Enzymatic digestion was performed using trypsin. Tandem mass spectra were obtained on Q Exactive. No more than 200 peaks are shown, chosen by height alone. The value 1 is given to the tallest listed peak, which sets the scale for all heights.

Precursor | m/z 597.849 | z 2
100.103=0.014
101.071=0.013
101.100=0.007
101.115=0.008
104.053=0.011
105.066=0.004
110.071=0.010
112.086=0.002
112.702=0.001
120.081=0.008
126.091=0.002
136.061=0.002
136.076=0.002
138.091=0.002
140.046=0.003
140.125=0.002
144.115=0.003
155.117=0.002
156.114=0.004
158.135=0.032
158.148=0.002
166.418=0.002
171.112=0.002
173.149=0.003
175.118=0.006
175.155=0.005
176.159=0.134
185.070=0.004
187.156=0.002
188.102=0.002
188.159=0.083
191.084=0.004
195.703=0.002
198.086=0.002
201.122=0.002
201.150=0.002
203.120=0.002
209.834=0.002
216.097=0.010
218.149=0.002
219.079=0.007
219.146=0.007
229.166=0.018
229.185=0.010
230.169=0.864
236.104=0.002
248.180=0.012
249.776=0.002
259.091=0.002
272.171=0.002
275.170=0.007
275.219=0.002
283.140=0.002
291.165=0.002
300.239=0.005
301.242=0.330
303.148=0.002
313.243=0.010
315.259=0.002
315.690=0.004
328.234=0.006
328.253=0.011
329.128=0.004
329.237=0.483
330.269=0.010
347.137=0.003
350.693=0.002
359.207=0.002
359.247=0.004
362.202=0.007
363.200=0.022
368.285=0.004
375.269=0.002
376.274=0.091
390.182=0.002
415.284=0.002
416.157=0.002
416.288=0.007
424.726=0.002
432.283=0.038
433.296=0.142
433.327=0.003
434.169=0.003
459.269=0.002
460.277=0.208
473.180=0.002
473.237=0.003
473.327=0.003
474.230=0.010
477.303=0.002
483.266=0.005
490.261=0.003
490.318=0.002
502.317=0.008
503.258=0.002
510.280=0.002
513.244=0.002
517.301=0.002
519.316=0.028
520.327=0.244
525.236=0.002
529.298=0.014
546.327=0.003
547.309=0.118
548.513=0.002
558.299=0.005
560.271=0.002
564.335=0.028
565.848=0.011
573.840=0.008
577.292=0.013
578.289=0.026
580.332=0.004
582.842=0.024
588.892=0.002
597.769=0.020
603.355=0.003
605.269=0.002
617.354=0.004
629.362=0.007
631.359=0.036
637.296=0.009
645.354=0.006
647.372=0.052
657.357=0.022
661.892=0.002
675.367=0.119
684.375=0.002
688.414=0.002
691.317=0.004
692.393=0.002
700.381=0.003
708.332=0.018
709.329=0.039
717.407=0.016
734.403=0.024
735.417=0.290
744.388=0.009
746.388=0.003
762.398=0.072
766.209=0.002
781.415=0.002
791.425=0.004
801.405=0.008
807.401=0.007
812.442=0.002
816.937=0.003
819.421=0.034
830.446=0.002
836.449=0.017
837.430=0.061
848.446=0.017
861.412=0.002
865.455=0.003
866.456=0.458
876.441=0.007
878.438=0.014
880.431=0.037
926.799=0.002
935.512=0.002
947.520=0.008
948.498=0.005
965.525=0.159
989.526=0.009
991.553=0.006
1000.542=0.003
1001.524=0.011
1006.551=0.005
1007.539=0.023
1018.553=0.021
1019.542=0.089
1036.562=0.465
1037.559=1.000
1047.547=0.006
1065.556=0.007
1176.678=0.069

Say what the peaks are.
230.169 intact tag, 329.237 b1, 866.456 y6, 301.242 a1, 735.417 y5, 520.327 y3, 460.277 b2, 433.296 y2, 675.367 b4, 547.309 b3, 376.274 y1, 762.398 b5, 647.372 a4, 432.283 a2, 631.359 y4-NH3, 819.421 b6, 519.316 a3, 734.403 a5, 657.357 b4-H2O, 848.446 y6-H2O, 717.407 y5-H2O, 529.298 b3-H2O, 101.071 imm. Q, 104.053 imm. M, 216.097 internal SQ, 744.388 b5-H2O, 502.317 y3-H2O, 801.405 b6-H2O, 219.079 internal MS, 329.128 internal MSQ-H2O, 315.690 y4-H2O^2+, 359.247 y1-NH3, 791.425 a6, 191.084 internal MS-CO, 434.169 internal MSQS, 347.137 internal MSQ, 424.726 y6-H2O^2+, 415.284 y2-H2O, 359.207 y5-H2O^2+, 198.086 internal SQ-H2O, 188.102 internal SQ-CO

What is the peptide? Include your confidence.
[TMT6plex]-VMSQSGK[TMT6plex] [confident, 99%]

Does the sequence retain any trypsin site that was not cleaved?
It has none.